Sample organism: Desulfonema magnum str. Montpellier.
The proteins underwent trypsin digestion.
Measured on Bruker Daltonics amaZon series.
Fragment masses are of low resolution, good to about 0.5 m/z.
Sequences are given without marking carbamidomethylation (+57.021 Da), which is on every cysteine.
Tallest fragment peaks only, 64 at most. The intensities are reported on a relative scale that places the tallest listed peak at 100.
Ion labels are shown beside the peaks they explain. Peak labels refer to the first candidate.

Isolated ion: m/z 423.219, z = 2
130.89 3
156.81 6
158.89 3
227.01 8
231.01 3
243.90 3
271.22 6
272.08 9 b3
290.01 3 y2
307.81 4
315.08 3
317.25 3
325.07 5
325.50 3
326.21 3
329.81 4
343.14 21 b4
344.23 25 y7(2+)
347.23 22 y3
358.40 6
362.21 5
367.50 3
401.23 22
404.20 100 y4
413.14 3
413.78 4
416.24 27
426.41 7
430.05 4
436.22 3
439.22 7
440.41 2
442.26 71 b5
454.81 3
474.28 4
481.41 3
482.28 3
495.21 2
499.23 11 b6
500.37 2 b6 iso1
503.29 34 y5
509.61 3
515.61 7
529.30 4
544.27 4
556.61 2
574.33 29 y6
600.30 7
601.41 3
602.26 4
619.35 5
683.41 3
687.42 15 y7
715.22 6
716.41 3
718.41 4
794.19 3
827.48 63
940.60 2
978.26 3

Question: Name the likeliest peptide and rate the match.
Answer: SALAVGGDR
Confidence: 0.99

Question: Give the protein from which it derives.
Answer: Electron transfer flavoprotein subunit beta (etfB1, A0A975BP97), residues 73 to 81.